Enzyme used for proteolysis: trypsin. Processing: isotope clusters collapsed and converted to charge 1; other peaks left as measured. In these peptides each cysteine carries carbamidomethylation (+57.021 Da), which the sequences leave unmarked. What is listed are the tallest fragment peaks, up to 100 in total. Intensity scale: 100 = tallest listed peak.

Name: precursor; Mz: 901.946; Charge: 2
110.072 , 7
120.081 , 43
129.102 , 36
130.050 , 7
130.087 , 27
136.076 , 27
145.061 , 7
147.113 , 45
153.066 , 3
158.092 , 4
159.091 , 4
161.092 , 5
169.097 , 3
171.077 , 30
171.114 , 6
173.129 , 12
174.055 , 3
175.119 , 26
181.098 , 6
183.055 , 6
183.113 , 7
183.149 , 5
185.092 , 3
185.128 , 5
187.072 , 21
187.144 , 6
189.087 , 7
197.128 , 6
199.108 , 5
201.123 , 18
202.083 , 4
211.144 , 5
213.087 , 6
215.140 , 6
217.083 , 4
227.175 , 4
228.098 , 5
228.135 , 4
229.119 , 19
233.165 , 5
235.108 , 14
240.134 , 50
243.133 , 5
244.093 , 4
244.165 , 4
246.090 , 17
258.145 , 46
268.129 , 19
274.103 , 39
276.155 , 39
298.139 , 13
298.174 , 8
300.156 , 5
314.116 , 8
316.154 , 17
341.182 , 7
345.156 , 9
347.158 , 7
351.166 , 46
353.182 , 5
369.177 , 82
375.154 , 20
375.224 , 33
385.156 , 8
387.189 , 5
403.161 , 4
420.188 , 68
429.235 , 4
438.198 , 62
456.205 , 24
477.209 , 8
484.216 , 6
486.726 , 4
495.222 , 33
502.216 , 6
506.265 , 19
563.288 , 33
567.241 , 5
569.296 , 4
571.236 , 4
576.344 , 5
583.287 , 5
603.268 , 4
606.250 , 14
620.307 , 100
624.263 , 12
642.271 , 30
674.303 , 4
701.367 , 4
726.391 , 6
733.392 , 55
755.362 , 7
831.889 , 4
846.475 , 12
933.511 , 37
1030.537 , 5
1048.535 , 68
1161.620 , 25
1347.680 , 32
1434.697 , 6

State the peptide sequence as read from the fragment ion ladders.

The precursor sits at m/z 901.946 with charge 2+, so the neutral mass is 1801.877 Da.

In the y series, reading runs from the C-terminus and begins at water plus a proton (19.018):
y1 147.113: +128.095 = K
y2 276.155: +129.042 = E
y3 375.224: +99.069 = V
y4 506.265: +131.041 = M
y5 563.288: +57.023 = G
y6 620.307: +57.019 = G
y7 733.392: +113.085 = L/I
y8 846.475: +113.083 = L/I
y9 933.511: +87.036 = S
y10 1048.535: +115.024 = D
y11 1161.620: +113.085 = L/I
y ion 1347.680: +186.060 = possibly W, or A + D, or E + G
From the end of the y ladder to the whole peptide (MH+): 455.20 = a gap, left open

b ions read from the N-terminal end; the starting point is a proton (1.007):
b ion 268.129: +267.122 = a gap, left open
b ion 369.177: +101.048 = T
b ion 456.205: +87.028 = S
b ion 642.271: +186.066 = possibly W, or A + D, or E + G
b ion 755.362: +113.091 = L/I

That gives [267.122 Da]TS[186.066 Da]LDSLLGGMVEK; these steps do not settle the rest. Any L could be I.

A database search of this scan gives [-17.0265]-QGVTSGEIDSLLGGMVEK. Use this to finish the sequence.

The gap of 267.122 is [-17.0265]-QGV, calculated 267.122.
The gap of 186.066 is GE, calculated 186.064.
Its calculated mass is 1801.877 Da, and the precursor gives 1801.877.

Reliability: 0.99
What each peak is:
147.113	y(1)
276.155	y(2)
375.224	y(3)
506.265	y(4)
563.288	y(5)
620.307	y(6)
733.392	y(7)
846.475	y(8)
933.511	y(9)
1048.535	y(10)
1161.620	y(11)
1347.680	y(13)
268.129	b(3)
369.177	b(4)
456.205	b(5)
642.271	b(7)
755.362	b(8)
129.102	y(1)-H2O
130.087	y(1)-NH3
258.145	y(2)-H2O
351.166	b(4)-H2O
438.198	b(5)-H2O
495.222	b(6)-H2O
624.263	b(7)-H2O
240.134	a(3)
341.182	a(4)
145.061	internal SG
161.092	internal TS-CO
171.077	internal TS-H2O
171.114	internal LG
173.129	internal VT-CO
183.113	internal VT-H2O
187.072	internal GE
189.087	internal TS
201.123	internal VT
215.140	internal EI-CO
227.175	internal LL
228.135	internal LGG
229.119	internal ID
243.133	internal EI
246.090	internal GGM
274.103	internal SGE
300.156	internal GEI
345.156	internal GGMV
375.154	internal TSGE
387.189	internal SGEI
429.235	internal IDSL